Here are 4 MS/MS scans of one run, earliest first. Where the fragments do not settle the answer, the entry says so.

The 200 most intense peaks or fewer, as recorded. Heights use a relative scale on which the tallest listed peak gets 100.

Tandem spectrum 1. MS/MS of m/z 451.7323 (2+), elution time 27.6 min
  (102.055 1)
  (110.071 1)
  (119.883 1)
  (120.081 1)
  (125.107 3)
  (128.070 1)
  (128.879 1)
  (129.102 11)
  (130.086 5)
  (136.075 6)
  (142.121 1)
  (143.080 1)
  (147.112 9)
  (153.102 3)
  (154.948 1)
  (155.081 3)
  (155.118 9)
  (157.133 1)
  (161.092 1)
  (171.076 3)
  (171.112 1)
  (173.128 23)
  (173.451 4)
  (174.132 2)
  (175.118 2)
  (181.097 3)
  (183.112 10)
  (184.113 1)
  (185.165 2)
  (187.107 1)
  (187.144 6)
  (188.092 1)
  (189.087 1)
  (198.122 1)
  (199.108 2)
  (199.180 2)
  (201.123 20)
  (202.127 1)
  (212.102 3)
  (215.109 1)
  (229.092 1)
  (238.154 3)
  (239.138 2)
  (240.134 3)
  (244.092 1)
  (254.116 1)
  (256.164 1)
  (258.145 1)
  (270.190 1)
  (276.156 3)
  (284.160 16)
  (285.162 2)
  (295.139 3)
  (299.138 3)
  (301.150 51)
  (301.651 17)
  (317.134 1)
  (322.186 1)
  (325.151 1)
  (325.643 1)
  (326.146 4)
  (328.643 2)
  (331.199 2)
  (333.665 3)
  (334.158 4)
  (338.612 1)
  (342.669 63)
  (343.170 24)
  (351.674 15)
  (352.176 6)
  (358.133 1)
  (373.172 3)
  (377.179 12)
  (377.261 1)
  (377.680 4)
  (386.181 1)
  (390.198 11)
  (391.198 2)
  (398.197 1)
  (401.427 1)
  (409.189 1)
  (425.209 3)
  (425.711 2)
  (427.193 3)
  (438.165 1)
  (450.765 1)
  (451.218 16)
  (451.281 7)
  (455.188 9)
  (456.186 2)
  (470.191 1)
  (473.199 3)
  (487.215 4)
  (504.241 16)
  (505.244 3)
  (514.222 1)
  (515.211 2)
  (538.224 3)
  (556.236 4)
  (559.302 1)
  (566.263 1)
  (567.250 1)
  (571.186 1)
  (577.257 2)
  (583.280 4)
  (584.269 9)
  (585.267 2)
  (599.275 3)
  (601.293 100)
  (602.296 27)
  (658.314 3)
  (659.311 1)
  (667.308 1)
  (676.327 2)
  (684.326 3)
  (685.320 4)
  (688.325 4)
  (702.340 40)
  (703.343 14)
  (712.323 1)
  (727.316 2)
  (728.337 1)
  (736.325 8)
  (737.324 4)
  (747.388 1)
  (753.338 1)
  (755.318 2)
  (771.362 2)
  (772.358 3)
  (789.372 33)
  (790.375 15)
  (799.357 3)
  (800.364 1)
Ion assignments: [(147.112, "y1+ +K"), (276.156, "y2+ +E"), (390.198, "y3+ +N"), (504.241, "y4+ +N"), (601.293, "y5+ +P"), (301.150, "y5++"), (702.340, "y6+ +T"), (351.674, "y6++"), (789.372, "y7+ +S"), (201.123, "b2+ +LS"), (129.102, "y1-H2O+"), (130.086, "y1-NH3+"), (258.145, "y2-H2O+"), (373.172, "y3-NH3+"), (487.215, "y4-NH3+"), (583.280, "y5-H2O+"), (584.269, "y5-NH3+"), (684.326, "y6-H2O+"), (685.320, "y6-NH3+"), (342.669, "y6-H2O++"), (771.362, "y7-H2O+"), (386.181, "y7-H2O++"), (183.112, "b2-H2O+"), (284.160, "b3-H2O+"), (173.128, "a2+"), (161.092, "internal ST-CO"), (171.076, "internal ST-H2O"), (171.112, "internal TP-CO"), (181.097, "internal TP-H2O"), (189.087, "internal ST"), (199.108, "internal TP"), (212.102, "internal PN"), (229.092, "internal NN"), (244.092, "internal NE"), (326.146, "internal PNN"), (358.133, "internal NNE"), (427.193, "internal TPNN"), (455.188, "internal PNNE"), (102.055, "imm(E)"), (174.132, "a2+ iso1"), (202.127, "b2+ iso1"), (285.162, "b3-H2O+ iso1"), (301.651, "y5++ iso1"), (343.170, "y6-H2O++ iso1"), (352.176, "y6++ iso1"), (391.198, "y3+ iso1"), (505.244, "y4+ iso1"), (585.267, "y5-NH3+ iso1"), (602.296, "y5+ iso1"), (703.343, "y6+ iso1"), (790.375, "y7+ iso1")]
Candidates, best first:
#1 LSTPNNEK (confidence 0.99)
Formula: C37H63N11O15; Error: -0.5 ppm; Neutral mass: 901.450 Da; Stretches of unproven order: none

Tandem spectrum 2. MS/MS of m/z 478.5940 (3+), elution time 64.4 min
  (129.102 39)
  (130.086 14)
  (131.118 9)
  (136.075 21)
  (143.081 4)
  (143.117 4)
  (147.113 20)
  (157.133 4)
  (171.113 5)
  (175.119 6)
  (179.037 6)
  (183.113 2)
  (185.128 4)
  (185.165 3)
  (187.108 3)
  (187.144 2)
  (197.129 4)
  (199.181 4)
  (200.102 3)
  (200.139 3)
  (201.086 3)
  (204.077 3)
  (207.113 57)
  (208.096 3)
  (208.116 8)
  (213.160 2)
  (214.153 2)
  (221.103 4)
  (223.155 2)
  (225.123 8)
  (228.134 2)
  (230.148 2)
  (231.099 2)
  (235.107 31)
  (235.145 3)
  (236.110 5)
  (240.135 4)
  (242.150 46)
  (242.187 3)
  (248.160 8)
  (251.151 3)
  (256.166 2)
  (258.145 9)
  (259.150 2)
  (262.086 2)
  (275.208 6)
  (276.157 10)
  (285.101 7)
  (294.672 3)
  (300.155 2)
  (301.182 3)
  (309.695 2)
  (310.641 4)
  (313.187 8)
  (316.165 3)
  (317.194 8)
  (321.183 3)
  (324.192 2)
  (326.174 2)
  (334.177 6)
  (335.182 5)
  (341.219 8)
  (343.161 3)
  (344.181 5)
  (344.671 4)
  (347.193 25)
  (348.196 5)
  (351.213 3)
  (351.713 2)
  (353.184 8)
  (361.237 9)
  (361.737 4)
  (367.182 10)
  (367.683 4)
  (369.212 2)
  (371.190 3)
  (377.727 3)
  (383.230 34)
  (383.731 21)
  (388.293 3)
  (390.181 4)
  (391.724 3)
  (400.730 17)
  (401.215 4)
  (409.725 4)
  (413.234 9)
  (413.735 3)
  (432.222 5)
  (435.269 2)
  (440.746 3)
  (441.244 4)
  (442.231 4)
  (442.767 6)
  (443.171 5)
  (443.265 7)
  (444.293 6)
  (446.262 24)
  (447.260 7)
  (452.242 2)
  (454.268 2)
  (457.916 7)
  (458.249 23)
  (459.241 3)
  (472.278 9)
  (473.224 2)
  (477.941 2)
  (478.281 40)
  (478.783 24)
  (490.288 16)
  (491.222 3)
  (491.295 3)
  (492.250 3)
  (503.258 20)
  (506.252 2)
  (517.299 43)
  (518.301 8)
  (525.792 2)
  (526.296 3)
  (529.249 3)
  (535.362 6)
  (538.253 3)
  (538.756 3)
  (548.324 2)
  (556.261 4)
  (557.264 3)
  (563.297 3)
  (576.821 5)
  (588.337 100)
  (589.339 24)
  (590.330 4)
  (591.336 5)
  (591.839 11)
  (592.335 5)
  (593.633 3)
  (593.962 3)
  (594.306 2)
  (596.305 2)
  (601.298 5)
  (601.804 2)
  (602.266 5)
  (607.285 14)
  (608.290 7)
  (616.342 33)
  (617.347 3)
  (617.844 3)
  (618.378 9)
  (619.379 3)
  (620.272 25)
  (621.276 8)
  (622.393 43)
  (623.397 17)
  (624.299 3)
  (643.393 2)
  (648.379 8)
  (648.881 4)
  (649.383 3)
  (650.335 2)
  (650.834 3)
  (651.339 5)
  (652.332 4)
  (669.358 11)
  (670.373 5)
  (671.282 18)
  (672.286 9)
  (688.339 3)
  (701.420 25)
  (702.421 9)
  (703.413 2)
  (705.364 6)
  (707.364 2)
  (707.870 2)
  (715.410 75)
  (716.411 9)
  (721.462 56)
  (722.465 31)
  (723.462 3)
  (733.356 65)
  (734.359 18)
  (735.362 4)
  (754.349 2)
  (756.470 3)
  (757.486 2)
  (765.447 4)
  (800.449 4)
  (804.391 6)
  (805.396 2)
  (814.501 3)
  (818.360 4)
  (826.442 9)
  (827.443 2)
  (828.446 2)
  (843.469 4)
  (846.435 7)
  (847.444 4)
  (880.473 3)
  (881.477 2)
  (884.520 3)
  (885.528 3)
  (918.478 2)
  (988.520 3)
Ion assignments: [(147.113, "y1+ +K"), (276.157, "y2+ +E"), (347.193, "y3+ +A"), (446.262, "y4+ +V"), (517.299, "y5+ +A"), (588.337, "y6+ +A"), (294.672, "y6++"), (701.420, "y7+ +I"), (351.213, "y7++"), (814.501, "y8+ +L"), (472.278, "y9++ +E"), (262.086, "b2+ +M(ox)N"), (390.181, "b3+ +K"), (620.272, "b5+ +TE"), (310.641, "b5++"), (733.356, "b6+ +L"), (367.182, "b6++"), (846.435, "b7+ +I"), (459.241, "b8++ +A"), (988.520, "b9+ +A"), (129.102, "y1-H2O+"), (130.086, "y1-NH3+"), (258.145, "y2-H2O+"), (602.266, "b5-H2O+"), (669.358, "b6-CH4SO+"), (705.364, "a6+"), (256.166, "internal IAA"), (300.155, "internal VAE"), (313.187, "internal AAVA"), (326.174, "internal TEL-H2O"), (344.181, "internal TEL"), (371.190, "internal AVAE"), (259.150, "y2-H2O+ iso1"), (348.196, "y3+ iso1"), (351.713, "y7++ iso1"), (367.683, "b6++ iso1"), (518.301, "y5+ iso1"), (589.339, "y6+ iso1"), (621.276, "b5+ iso1"), (702.421, "y7+ iso1"), (734.359, "b6+ iso1"), (735.362, "b6+ iso2"), (847.444, "b7+ iso1")]
Candidates, best first:
#1 M(ox)NKTELIAAVAEK (confidence 0.99)
Formula: C61H108N16O21S; Error: +0.4 ppm; Neutral mass: 1432.760 Da; Stretches of unproven order: M1-N2
Looks chimeric with: IQVLADAAR (2+), giving y1+ 175.119, b2+ 242.150, y3+ 317.194, b3+ 341.219, y4+ 432.222, y5+ 503.258, y6+ 616.342, y7+ 715.410, y8+ 843.469

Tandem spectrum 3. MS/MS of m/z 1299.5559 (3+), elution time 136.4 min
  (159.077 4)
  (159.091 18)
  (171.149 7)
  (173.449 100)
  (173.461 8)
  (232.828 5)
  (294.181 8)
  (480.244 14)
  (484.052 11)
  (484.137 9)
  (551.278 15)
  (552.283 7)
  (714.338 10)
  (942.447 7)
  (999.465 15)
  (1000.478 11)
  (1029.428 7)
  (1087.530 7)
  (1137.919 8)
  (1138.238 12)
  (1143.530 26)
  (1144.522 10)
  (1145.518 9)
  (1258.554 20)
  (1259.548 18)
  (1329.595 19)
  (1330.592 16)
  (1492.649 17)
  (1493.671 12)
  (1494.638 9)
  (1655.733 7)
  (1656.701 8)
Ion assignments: [(294.181, "y2+ +FK"), (480.244, "y4+ +GE"), (551.278, "y5+ +A"), (714.338, "y6+ +Y"), (942.447, "y8+ +DL"), (999.465, "y9+ +G"), (1143.530, "y11+ +GS"), (1258.554, "y12+ +D"), (1329.595, "y13+ +A"), (1492.649, "y14+ +Y"), (1655.733, "y15+ +Y"), (1493.671, "b13-NH3+"), (171.149, "a2+"), (159.077, "internal SA"), (159.091, "imm(W)"), (552.283, "y5+ iso1"), (1259.548, "y12+ iso1"), (1330.592, "y13+ iso1")]
Candidates, best first:
#1 VVSAEYLNDEKFDDDEDAWYYADGSGDLYAGEFK (confidence 0.90)
Formula: C175H238N38O64; Error: -2.0 ppm; From protein: Glucan-binding YG repeat protein (ABID13_002364, A0ABV2FXG7); Neutral mass: 3895.646 Da; Stretches of unproven order: V1-W19, G24-S25, D27-L28, G31-E32, F33-K34

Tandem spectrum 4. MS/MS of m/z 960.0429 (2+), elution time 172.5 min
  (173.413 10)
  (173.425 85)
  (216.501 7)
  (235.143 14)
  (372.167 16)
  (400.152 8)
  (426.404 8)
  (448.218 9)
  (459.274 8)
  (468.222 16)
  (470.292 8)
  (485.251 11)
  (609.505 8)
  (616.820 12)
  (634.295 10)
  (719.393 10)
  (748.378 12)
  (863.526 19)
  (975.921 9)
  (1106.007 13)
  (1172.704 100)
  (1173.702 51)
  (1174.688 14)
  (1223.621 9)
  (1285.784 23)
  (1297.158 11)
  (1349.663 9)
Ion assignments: [(1172.704, "y11+"), (1285.784, "y12+ +L"), (448.218, "b4+"), (634.295, "b5+ +W"), (235.143, "a2+"), (372.167, "internal QGW"), (485.251, "internal QGWL"), (1173.702, "y11+ iso1")]
Candidates, best first:
#1 YVQGWLPIVAAAQLVYK (confidence 0.60)
Neutral mass: 1918.071 Da

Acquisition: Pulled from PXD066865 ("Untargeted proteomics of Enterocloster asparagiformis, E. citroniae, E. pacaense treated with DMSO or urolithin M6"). Anaerobic cultures treated 4 h with 50 µM urolithin M6 or DMSO; cells pelleted, PBS-washed, sonicated in Tris/NaCl lysis buffer with protease inhibitors; soluble proteins analysed by untargeted LC-MS/MS on an Orbitrap Fusion. Experimental condition: material: cell lysate; treatment: vehicle (DMSO); time: 4 h. Protein cleavage by trypsin. Tandem mass spectra were obtained on Orbitrap Fusion.